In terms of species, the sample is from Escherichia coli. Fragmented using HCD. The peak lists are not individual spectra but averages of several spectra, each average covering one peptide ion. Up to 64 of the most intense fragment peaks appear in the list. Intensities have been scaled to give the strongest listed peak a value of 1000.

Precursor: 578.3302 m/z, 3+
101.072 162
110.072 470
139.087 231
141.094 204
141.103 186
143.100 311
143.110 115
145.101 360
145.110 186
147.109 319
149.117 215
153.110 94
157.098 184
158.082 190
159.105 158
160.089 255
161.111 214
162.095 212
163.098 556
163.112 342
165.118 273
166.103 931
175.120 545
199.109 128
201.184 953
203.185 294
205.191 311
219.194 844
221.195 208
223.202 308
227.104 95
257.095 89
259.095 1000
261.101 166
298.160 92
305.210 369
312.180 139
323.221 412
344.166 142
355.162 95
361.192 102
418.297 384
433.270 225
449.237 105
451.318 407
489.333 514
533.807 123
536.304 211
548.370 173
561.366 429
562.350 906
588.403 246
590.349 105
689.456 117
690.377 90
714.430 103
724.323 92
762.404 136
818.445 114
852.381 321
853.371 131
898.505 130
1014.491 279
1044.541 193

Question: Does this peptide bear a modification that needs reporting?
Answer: Yes. To report: an iTRAQ 8-plex tag on the N-terminus.

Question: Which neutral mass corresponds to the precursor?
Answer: Mass (neutral) 1731.969 Da, computed as (m/z − 1.00728) × 3.

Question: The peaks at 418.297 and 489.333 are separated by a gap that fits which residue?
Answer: The observed gap, 71.036, agrees with the residue mass of alanine (A), 71.037.

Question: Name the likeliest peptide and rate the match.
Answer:
#1 [iTRAQ8plex]-IAVTPEQLQHHR, probability 0.99

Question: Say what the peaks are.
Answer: 101.07 imm Q; 110.07 imm H; 175.12 y1; 305.21 cleaved tag; 312.18 y2; 418.30 b1; 449.24 y3; 489.33 b2; 588.40 b3; 689.46 b4; 690.38 y5; 818.45 y6; 1044.54 y8